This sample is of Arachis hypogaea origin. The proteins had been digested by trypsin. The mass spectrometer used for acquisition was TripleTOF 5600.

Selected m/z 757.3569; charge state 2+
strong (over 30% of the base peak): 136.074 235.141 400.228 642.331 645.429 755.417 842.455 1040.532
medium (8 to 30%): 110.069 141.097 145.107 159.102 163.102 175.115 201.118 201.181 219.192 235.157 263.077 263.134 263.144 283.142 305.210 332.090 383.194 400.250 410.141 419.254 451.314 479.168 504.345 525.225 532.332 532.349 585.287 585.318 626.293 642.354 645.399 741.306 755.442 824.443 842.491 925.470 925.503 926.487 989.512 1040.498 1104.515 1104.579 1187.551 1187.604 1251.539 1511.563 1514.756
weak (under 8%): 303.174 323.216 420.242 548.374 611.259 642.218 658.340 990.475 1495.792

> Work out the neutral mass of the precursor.
Neutral mass = 2 × (m/z − 1.00728) = 1512.699 Da.

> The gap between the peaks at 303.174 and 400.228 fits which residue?
The spacing comes out at 97.054. That corresponds to proline (P), residue mass 97.053.

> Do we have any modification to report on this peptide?
Yes (oxidation on M5).

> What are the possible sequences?
* VYFDM[+15.9949]SIGGQPAGR: near certain, 99%

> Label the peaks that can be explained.
y3: 303.17
y4: 400.23
y6: 585.32
y7: 642.33
y8: 755.42
y9: 842.46
y11: 1104.52
y12++: 626.29
b2: 263.14
b4: 525.23
y9-H2O: 824.44
a2: 235.14
internal GQP: 283.14
internal FDM[+15.9949]: 410.14
Imm-Y: 136.07

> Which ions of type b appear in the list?
b2 and b4.

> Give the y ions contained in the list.
y3, y4, y6, y7, y8, y9, y11 and y12.

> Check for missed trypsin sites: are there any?
Count: 0.